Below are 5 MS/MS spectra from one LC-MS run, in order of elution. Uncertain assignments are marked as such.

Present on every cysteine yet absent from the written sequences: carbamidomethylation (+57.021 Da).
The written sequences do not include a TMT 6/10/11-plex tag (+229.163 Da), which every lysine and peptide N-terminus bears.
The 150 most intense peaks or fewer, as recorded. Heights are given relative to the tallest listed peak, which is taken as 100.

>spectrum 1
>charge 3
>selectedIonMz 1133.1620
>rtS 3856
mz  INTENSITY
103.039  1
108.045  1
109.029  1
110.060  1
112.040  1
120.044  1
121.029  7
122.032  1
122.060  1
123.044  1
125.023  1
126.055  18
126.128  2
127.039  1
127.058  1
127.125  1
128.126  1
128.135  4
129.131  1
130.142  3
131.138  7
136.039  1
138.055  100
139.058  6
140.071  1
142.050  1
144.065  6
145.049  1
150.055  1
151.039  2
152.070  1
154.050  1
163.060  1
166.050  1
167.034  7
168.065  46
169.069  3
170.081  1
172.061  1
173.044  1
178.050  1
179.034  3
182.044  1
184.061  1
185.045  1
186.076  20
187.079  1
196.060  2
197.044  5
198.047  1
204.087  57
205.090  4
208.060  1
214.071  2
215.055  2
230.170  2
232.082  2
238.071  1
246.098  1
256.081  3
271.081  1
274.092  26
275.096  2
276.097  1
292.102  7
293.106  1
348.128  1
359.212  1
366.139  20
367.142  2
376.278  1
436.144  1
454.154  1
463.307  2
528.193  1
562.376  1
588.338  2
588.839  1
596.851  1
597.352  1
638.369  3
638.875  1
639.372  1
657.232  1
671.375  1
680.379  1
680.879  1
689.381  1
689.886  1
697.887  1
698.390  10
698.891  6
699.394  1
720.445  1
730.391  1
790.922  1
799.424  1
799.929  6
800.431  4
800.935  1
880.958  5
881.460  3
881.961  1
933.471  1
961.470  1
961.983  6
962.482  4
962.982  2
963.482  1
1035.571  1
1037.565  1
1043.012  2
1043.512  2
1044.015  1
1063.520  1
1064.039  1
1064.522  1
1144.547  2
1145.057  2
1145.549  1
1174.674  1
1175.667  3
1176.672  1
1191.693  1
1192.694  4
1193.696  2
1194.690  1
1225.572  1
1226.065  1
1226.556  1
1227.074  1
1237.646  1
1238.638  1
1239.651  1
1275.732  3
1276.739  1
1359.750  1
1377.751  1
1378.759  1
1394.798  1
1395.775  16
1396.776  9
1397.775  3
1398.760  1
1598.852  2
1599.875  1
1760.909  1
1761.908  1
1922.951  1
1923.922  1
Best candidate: no peptide assigned

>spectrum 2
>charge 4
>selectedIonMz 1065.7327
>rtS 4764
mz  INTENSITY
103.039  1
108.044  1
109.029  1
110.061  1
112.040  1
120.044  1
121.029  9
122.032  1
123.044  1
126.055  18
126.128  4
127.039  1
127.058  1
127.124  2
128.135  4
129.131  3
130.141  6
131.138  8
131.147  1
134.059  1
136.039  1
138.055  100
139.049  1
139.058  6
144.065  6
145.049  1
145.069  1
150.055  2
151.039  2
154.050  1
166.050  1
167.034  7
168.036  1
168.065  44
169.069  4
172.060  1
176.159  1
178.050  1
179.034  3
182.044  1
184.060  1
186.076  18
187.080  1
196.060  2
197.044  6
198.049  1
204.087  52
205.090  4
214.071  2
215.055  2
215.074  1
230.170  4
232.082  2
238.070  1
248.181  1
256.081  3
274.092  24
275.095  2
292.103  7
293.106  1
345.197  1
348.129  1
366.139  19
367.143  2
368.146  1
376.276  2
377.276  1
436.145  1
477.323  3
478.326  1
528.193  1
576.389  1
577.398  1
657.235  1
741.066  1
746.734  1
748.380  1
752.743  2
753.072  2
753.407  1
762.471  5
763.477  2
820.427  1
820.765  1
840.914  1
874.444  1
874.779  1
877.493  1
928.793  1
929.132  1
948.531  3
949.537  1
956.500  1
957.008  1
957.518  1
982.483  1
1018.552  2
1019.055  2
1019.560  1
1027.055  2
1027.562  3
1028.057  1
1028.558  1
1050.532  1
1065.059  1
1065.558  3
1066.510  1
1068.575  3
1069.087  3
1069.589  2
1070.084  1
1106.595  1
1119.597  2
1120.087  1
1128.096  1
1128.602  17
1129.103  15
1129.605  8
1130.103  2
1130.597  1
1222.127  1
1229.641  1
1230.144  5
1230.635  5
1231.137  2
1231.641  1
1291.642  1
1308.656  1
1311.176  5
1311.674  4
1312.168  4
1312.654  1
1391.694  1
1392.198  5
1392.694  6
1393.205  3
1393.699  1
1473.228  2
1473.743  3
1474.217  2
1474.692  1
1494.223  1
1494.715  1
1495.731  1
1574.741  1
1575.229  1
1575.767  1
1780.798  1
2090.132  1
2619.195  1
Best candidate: DKN[Glycan:HexNAc4Hex5NeuAc2]SSDADWVTK isolated at M+2 (90%)
Identified fragments: 376.276 y1, 477.323 y2, 762.471 y4, 948.531 y6, 138.055 HexNAc fragment oxonium, 144.065 HexNAc fragment oxonium, 168.065 HexNAc-2H2O oxonium, 186.076 HexNAc-H2O oxonium, 204.087 HexNAc oxonium, 274.092 NeuAc-H2O oxonium, 292.103 NeuAc oxonium, 366.139 HexHexNAc oxonium, 752.743 Y1^3, 1027.055 Y0^2, 1128.602 Y1^2, 1230.144 Y2^2, 1311.176 Y3^2, 1392.198 Y4^2, 1473.228 Y5^2, 230.170 whole tag, 126.128 reporter ion, 127.124 reporter ion, 128.135 reporter ion, 129.131 reporter ion, 130.141 reporter ion, 131.138 reporter ion, 131.147 reporter ion, 139.058 HexNAc fragment oxonium isotope, 145.069 HexNAc fragment oxonium isotope, 169.069 HexNAc-2H2O oxonium isotope, 187.080 HexNAc-H2O oxonium isotope, 205.090 HexNAc oxonium isotope, 275.095 NeuAc-H2O oxonium isotope, 293.106 NeuAc oxonium isotope, 367.143 HexHexNAc oxonium isotope, 368.146 HexHexNAc oxonium 2nd isotope, 377.276 y1 isotope, 478.326 y2 isotope, 753.072 Y1^3 isotope, 753.407 Y1^3 2nd isotope, 763.477 y4 isotope, 949.537 y6 isotope, 1027.562 Y0^2 isotope, 1028.057 Y0^2 2nd isotope, 1028.558 Y0^2 3rd isotope, 1129.103 Y1^2 isotope, 1129.605 Y1^2 2nd isotope, 1130.103 Y1^2 3rd isotope, 1230.635 Y2^2 isotope, 1231.137 Y2^2 2nd isotope, 1231.641 Y2^2 3rd isotope, 1311.674 Y3^2 isotope, 1312.168 Y3^2 2nd isotope, 1392.694 Y4^2 isotope, 1393.205 Y4^2 2nd isotope, 1393.699 Y4^2 3rd isotope

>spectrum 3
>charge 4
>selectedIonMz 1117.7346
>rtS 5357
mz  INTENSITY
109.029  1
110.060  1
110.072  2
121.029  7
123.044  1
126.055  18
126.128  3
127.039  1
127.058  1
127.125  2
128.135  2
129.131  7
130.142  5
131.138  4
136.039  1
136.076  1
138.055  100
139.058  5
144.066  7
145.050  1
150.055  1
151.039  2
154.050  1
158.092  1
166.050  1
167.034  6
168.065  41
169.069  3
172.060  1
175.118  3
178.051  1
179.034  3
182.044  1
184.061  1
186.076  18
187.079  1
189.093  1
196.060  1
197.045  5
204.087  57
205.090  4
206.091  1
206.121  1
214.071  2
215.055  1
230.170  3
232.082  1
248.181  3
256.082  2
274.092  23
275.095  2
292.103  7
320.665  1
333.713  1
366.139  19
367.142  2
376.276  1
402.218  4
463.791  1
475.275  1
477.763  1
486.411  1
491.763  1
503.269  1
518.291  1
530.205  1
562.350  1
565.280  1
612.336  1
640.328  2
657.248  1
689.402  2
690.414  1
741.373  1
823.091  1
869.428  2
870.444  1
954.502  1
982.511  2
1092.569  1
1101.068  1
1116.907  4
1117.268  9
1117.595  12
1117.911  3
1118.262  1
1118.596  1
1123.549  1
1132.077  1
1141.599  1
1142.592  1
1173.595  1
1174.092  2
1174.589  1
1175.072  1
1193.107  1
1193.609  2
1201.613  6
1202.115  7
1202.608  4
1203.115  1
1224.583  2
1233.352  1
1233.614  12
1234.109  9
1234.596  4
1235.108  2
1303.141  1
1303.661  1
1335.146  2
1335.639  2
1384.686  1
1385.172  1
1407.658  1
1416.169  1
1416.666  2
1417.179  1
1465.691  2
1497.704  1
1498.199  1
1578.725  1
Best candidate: GDTHTQIM[Oxidation]QGLGFN[Glycan:HexNAc4Hex5NeuAc2]LTER (90%)
Identified fragments: 175.118 y1, 402.218 b2, 640.328 b4, 869.428 b6, 982.511 b7, 1193.609 b9-64, 138.055 HexNAc fragment oxonium, 144.066 HexNAc fragment oxonium, 168.065 HexNAc-2H2O oxonium, 186.076 HexNAc-H2O oxonium, 204.087 HexNAc oxonium, 274.092 NeuAc-H2O oxonium, 292.103 NeuAc oxonium, 366.139 HexHexNAc oxonium, 1233.614 Y1^2, 1335.146 Y2^2, 1416.169 Y3^2, 110.072 H immonium, 230.170 whole tag, 126.128 reporter ion, 127.125 reporter ion, 128.135 reporter ion, 129.131 reporter ion, 130.142 reporter ion, 131.138 reporter ion, 139.058 HexNAc fragment oxonium isotope, 169.069 HexNAc-2H2O oxonium isotope, 187.079 HexNAc-H2O oxonium isotope, 205.090 HexNAc oxonium isotope, 275.095 NeuAc-H2O oxonium isotope, 367.142 HexHexNAc oxonium isotope, 1234.109 Y1^2 isotope, 1335.639 Y2^2 isotope, 1416.666 Y3^2 isotope, 1417.179 Y3^2 2nd isotope

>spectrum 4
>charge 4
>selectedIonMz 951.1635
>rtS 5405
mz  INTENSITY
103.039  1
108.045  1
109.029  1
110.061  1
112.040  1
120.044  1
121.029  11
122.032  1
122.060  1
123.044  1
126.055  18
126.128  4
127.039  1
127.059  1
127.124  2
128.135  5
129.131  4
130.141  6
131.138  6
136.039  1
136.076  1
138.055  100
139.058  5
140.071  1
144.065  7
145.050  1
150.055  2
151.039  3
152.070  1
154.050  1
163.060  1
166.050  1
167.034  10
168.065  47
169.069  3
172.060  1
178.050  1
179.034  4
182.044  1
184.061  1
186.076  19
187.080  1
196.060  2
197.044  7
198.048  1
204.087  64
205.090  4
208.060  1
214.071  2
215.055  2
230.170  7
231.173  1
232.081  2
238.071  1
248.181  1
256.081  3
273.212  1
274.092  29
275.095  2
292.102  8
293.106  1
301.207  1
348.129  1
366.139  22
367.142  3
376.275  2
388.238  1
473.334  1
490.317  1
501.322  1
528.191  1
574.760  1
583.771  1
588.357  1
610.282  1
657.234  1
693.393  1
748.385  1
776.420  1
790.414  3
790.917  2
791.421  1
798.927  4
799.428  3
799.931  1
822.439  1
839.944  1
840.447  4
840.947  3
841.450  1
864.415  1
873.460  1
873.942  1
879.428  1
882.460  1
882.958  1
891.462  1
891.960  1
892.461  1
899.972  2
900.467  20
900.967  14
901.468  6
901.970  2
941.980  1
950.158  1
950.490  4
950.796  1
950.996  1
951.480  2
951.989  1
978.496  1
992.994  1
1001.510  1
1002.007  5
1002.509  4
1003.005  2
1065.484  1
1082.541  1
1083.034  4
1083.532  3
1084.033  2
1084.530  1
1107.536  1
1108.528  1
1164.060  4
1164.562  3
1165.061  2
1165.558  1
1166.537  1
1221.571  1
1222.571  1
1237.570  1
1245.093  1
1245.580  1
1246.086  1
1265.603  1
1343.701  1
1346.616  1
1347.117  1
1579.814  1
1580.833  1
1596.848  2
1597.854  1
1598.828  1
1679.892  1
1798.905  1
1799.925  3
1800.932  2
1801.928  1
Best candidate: ASISCMVEN[Glycan:HexNAc4Hex5NeuAc2]K (90%)
Identified fragments: 376.275 y1, 301.207 b1, 388.238 b2, 501.322 b3, 879.428 b6, 978.496 b7, 138.055 HexNAc fragment oxonium, 144.065 HexNAc fragment oxonium, 168.065 HexNAc-2H2O oxonium, 186.076 HexNAc-H2O oxonium, 204.087 HexNAc oxonium, 274.092 NeuAc-H2O oxonium, 292.102 NeuAc oxonium, 366.139 HexHexNAc oxonium, 657.234 HexHexNAcNeuAc oxonium, 798.927 Y0^2, 900.467 Y1^2, 1002.007 Y2^2, 1083.034 Y3^2, 1164.060 Y4^2, 1245.093 Y5^2, 1596.848 Y0, 1799.925 Y1, 230.170 whole tag, 126.128 reporter ion, 127.124 reporter ion, 128.135 reporter ion, 129.131 reporter ion, 130.141 reporter ion, 131.138 reporter ion, 139.058 HexNAc fragment oxonium isotope, 169.069 HexNAc-2H2O oxonium isotope, 187.080 HexNAc-H2O oxonium isotope, 205.090 HexNAc oxonium isotope, 231.173 whole tag isotope, 275.095 NeuAc-H2O oxonium isotope, 293.106 NeuAc oxonium isotope, 367.142 HexHexNAc oxonium isotope, 799.428 Y0^2 isotope, 799.931 Y0^2 2nd isotope, 900.967 Y1^2 isotope, 901.468 Y1^2 2nd isotope, 901.970 Y1^2 3rd isotope, 1002.509 Y2^2 isotope, 1003.005 Y2^2 2nd isotope, 1083.532 Y3^2 isotope, 1084.033 Y3^2 2nd isotope, 1084.530 Y3^2 3rd isotope, 1164.562 Y4^2 isotope, 1165.061 Y4^2 2nd isotope, 1165.558 Y4^2 3rd isotope, 1597.854 Y0 isotope, 1800.932 Y1 isotope, 1801.928 Y1 2nd isotope

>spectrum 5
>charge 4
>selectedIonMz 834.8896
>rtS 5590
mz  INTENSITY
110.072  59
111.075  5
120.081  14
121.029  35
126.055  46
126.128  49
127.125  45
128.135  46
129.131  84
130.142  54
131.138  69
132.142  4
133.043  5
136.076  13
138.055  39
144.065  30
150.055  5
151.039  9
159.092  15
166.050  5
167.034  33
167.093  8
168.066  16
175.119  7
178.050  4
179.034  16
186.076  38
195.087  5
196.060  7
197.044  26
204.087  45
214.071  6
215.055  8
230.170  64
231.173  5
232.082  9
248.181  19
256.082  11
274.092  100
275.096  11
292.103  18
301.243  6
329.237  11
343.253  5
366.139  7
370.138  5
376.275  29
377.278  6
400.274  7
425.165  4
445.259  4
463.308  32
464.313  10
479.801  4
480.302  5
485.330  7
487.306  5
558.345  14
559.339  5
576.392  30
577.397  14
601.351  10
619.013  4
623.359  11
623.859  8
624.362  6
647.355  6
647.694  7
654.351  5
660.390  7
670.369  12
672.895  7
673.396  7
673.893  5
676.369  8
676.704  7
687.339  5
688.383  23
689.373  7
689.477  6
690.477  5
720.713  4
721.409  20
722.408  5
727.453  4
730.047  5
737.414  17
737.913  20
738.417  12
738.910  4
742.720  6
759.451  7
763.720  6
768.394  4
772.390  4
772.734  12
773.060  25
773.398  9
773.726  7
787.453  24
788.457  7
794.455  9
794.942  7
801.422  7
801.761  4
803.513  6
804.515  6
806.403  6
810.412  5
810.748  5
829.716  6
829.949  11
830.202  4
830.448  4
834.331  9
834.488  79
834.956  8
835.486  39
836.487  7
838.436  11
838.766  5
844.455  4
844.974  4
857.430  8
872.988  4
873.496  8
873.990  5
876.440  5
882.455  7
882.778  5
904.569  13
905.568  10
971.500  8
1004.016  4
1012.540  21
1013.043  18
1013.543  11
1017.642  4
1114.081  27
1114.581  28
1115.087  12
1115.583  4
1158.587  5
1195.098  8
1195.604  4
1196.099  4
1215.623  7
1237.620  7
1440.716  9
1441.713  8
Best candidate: VASNSVPSWVNPSPTPR, carrying O-linked sugar of composition HexNAc2Hex2NeuAc2 (+1312.455 Da) at an undetermined site (90%)
Identified fragments: 175.119 y1, 654.351 y6, 768.394 y7, 1237.620 y11, 329.237 b1, 400.274 b2, 487.306 b3, 601.351 b4, 688.383 b5, 787.453 b6, 670.369 b5-18, 301.243 a1, 660.390 a5, 759.451 a6, 138.055 HexNAc fragment oxonium, 144.065 HexNAc fragment oxonium, 168.066 HexNAc-2H2O oxonium, 186.076 HexNAc-H2O oxonium, 204.087 HexNAc oxonium, 274.092 NeuAc-H2O oxonium, 292.103 NeuAc oxonium, 366.139 HexHexNAc oxonium, 1012.540 Y0^2, 1114.081 Y1^2, 159.092 W immonium, 230.170 whole tag, 126.128 reporter ion, 127.125 reporter ion, 128.135 reporter ion, 129.131 reporter ion, 130.142 reporter ion, 131.138 reporter ion, 132.142 reporter ion isotope, 231.173 whole tag isotope, 275.096 NeuAc-H2O oxonium isotope, 788.457 b6 isotope, 1013.043 Y0^2 isotope, 1013.543 Y0^2 2nd isotope, 1114.581 Y1^2 isotope, 1115.087 Y1^2 2nd isotope, 1115.583 Y1^2 3rd isotope

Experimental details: This one is from Canis lupus familiaris. Plasma proteome profiles of dogs with pyometra, a uterine inflammatory disease from secondary bacterial infection, were compared with clinically healthy dogs. Six healthy and six affected bitches were analysed with TMT sixplex labelling, with a pooled internal standard in each set. Sample details: material: blood plasma. Protein cleavage by trypsin. Spectra from Q Exactive Plus.